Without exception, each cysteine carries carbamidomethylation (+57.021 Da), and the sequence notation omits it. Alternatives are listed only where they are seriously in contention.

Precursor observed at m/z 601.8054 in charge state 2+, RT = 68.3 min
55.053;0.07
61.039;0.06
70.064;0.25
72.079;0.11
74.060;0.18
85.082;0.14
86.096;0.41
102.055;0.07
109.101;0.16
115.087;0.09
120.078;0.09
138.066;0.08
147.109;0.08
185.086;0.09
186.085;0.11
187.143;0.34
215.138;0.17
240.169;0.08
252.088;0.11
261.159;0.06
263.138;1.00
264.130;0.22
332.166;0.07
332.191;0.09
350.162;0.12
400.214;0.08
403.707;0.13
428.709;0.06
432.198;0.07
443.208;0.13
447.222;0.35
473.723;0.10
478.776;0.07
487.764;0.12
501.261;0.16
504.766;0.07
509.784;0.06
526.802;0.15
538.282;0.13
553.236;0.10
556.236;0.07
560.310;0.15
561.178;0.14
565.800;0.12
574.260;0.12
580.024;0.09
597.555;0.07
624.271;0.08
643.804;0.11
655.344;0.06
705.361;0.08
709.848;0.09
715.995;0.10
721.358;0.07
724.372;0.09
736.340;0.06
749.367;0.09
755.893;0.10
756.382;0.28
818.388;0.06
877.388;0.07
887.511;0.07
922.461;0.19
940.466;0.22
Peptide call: TLANENLPSPF
Confidence: 99%
Mods: none; Formula: C54H83N13O18; Monoisotopic mass: 1201.5979 Da; Precursor mass error: -1.4 ppm; Intensity explained: 46%; Bond coverage: 5 of 10; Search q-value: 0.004; Specificity: one end was not made by the enzyme
Identified fragments: 263.138 is y2 | 86.096 is imm L/I | 447.222 is y4 | 187.143 is a2 | 756.382 is b7 | 70.064 is imm P | 940.466 is b9 | 922.461 is b9-H2O | 74.060 is a1 | 215.138 is b2 | 560.310 is y5 | 186.085 is internal-AN | 120.078 is imm F | 400.214 is b4 | 332.166 is y3-H2O | 102.055 is imm E

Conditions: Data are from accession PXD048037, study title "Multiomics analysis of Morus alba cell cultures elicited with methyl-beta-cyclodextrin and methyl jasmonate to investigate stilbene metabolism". Sample species: Morus alba. Recorded for this sample: material: suspension culture cells; extract: total protein, phenol extraction, tryptic digest. Enzymatic digestion was performed using trypsin. Precursors were fragmented using CID; instrument: 6550 iFunnel Q-TOF LC/MS.